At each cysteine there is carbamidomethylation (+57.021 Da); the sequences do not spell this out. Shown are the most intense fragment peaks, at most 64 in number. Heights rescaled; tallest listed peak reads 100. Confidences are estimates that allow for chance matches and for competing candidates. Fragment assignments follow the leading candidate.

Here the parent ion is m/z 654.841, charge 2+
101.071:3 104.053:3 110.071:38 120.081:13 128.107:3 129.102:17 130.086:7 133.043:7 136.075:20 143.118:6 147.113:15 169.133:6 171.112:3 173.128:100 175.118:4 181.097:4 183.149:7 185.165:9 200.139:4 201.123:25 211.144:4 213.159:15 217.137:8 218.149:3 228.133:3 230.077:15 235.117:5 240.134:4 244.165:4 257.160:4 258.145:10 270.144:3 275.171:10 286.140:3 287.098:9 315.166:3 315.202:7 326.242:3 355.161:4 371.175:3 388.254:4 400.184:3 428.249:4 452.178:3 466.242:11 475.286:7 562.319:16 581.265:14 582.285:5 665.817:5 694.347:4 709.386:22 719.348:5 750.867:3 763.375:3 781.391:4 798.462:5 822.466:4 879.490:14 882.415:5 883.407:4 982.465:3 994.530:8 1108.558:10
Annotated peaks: y1 147.113, y2 275.171, y3 388.254, y4 475.286, y5 562.319, y6 709.386, y7 822.466, y8 879.490, y10 1108.558, b2 201.123, b3 315.166, y1-H2O 129.102, y1-NH3 130.086, y2-H2O 257.160, y2-NH3 258.145, b6-H2O 582.285, a2 173.128, int GL-CO 143.118, int GL 171.112, int LN-CO 200.139, int LN 228.133, int ND 230.077, int DGL 286.140, int NDG 287.098, int LNDG 400.184, immonium Q 101.071, immonium F 120.081
Suggested sequence: SLNDGLFSSLQK [99%]
Mods: none; Elemental formula: C57H93N15O20; Bonds covered: 10 of 11; Source protein: Carboxypeptidase N subunit 2 (zgc:153913, A0A1S3QZ02); Residues: 141-152; Species: Salmo salar; Residues whose order the peaks leave open: S1-L2

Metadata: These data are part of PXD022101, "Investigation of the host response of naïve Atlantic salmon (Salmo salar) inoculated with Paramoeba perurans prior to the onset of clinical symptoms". Biological source: Salmo salar. Proteolytic enzyme: trypsin. Acquisition: HCD on Q Exactive.